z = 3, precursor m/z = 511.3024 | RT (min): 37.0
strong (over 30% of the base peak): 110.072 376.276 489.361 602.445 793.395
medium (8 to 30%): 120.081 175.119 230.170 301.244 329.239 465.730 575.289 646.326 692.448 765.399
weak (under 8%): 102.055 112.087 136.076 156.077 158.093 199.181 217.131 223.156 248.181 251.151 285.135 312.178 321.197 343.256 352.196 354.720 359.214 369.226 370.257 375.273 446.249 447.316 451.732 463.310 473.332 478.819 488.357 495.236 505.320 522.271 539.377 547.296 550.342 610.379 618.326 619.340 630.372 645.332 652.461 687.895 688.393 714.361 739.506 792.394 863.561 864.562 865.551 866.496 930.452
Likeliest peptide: [TMT6plex]-ESEAFHLIK[TMT6plex] (prob. 99%)
PTMs: a TMT 6/10/11-plex tag on the N-terminus and a TMT 6/10/11-plex tag on K9; Calculated monoisotopic mass: 1530.8812 Da; Error: +2.7 ppm; Matched intensity: 73%
Assignments:
110.072 → H immonium
489.361 → y2
793.395 → b5
376.276 → y1
602.445 → y3
646.326 → b4
230.170 → whole tag
120.081 → F immonium
465.730 → b6²⁺
575.289 → b3
765.399 → a5
370.257 → y4²⁺
251.151 → internal HL
223.156 → internal HL-CO
739.506 → y4
522.271 → b7²⁺
618.326 → a4
930.452 → b6
102.055 → E immonium
446.249 → b2
359.214 → b1
547.296 → a3
285.135 → internal FH

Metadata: Organism of origin: Rattus norvegicus. Conditions of this sample: material: adenohypophysis; multiplexed conditions: negative control and GnRH (gonadorelin) treated. Peptides were generated by digestion with trypsin. Measured on Q Exactive HF (HCD).